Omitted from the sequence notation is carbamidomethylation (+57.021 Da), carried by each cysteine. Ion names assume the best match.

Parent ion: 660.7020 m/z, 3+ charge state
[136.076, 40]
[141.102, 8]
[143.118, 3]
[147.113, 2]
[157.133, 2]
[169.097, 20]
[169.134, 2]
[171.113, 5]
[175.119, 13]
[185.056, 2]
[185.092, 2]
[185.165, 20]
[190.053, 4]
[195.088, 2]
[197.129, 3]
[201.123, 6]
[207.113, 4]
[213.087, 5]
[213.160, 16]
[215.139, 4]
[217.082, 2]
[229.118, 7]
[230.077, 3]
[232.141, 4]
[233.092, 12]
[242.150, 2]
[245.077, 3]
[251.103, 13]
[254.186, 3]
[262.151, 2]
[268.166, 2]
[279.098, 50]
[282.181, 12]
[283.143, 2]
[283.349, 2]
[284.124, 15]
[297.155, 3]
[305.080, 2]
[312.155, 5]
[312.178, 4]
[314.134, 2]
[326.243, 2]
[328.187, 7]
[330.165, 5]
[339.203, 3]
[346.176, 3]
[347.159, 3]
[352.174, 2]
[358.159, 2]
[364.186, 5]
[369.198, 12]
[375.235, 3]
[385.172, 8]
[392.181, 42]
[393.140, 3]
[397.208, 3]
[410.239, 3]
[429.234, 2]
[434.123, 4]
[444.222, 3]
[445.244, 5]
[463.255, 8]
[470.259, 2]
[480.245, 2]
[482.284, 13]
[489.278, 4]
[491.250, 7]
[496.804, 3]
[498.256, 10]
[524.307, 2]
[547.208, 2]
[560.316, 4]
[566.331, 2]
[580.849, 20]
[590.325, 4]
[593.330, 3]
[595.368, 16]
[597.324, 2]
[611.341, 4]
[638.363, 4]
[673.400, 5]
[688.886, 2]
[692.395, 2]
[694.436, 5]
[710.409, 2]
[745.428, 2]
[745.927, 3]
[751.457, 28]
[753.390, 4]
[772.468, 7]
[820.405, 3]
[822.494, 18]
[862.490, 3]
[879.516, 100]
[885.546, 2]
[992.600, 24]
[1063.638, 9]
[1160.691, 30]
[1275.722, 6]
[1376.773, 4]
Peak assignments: 879.516 -> y9; 279.098 -> b2; 392.181 -> b3; 136.076 -> Imm-Y; 1160.691 -> y12; 751.457 -> y7; 992.600 -> y10; 580.849 -> y12++; 169.097 -> internal PA; 185.165 -> internal LV-CO; 822.494 -> y8; 213.160 -> internal LV; 595.368 -> y5; 284.124 -> internal DPA; 175.119 -> y1; 482.284 -> y4; 251.103 -> a2; 369.198 -> y3; 282.181 -> internal PAI; 1063.638 -> y11; 385.172 -> internal TDPA; 141.102 -> internal PA-CO; 463.255 -> a4; 491.250 -> b4; 328.187 -> internal DLV; 229.118 -> internal DL; 201.123 -> internal DL-CO; 1275.722 -> y13; 213.087 -> internal DP; 171.113 -> internal IG; 364.186 -> a3; 330.165 -> internal LTD; 694.436 -> y6; 312.155 -> internal LTD-H2O; 215.139 -> internal LT; 638.363 -> y13++; 1376.773 -> y14; 312.178 -> y2; 197.129 -> internal LT-H2O; 410.239 -> internal PAIGA; 143.118 -> internal IG-CO; 862.490 -> y9-NH3; 496.804 -> y10++; 397.208 -> internal DPAI; 820.405 -> b7; 339.203 -> internal PAIG; 745.927 -> y15++ M+1; 429.234 -> internal VLTD; 195.088 -> internal GH; 185.092 -> internal DP-CO; 352.174 -> y3-NH3; 688.886 -> y14++; 745.428 -> y15++; 314.134 -> internal TDP; 326.243 -> internal LVL; 217.082 -> internal TD; 242.150 -> internal AIG
Possible peptides:
1. YDLVLTDPAIGAGVLLGHR (almost certain)
Modified residues: none; Chemical formula: C90H146N24O26; Share of listed intensity explained: 82%; Cleavages seen: 17 of 18; Source protein: UDP-glucuronosyltransferase (LOC127376571, A0A8P4K1H8); Species: Dicentrarchus labrax; Measured neutral mass: 1979.084 Da; Residues whose order the peaks leave open: Y1-D2

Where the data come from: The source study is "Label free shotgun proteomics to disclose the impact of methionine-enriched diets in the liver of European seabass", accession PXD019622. Taxonomy: Dicentrarchus labrax. Recorded for this sample: material: liver; time: 85 days of feeding. Enzyme used for proteolysis: trypsin. Acquisition instrument: Q Exactive.